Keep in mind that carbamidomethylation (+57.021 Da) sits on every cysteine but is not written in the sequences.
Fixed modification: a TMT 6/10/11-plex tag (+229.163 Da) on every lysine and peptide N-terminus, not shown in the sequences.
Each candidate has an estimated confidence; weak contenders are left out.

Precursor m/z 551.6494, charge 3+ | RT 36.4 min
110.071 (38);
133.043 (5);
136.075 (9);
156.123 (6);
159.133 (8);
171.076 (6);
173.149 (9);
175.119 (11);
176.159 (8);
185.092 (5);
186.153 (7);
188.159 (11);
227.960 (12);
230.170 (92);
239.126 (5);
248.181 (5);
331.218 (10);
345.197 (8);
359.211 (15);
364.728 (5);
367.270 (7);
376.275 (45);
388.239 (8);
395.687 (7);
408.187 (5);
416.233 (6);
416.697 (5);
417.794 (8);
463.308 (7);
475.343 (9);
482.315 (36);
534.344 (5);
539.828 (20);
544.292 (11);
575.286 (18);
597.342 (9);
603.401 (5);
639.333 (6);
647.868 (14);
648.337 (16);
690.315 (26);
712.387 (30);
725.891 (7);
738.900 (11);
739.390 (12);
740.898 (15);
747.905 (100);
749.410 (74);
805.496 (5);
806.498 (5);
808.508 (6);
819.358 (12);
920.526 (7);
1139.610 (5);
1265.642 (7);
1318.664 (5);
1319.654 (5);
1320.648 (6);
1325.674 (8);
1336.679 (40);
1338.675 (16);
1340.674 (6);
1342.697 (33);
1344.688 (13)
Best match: ETDDETKK (very high)
Modified residues: only the fixed ones | Elemental formula: C62[13C]12H124N13[15N]3O25 | Calculated monoisotopic mass: 1651.9237 Da | Matched intensity: 33% | Cleavages seen: 7 of 7 | From protein: Stretchin-Mlck, isoform U (Strn-Mlck, A0A0B4KG35) | Location: 2313-2320 | Organism: Drosophila melanogaster | Observed mass: 1651.926 Da
What each peak is: 230.170 whole tag; 331.218 a1; 359.211 b1; 367.270 y2++; 376.275 y1; 417.794 y3++; 482.315 y4++; 539.828 y5++; 575.286 b3; 597.342 y6++; 639.333 b7++; 647.868 y7++; 690.315 b4; 819.358 b5

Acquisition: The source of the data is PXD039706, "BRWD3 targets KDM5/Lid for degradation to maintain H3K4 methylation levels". Species: Drosophila melanogaster. Recorded for this sample: material: embryos; time: 18-24 h after egg laying; extract: anti-HA immunoprecipitation; mixed conditions: BRWD3-HA IP and Oregon-R control IP, 3 replicates each. enzyme=trypsin. Tandem mass spectra were obtained on Orbitrap Fusion by means of HCD fragmentation.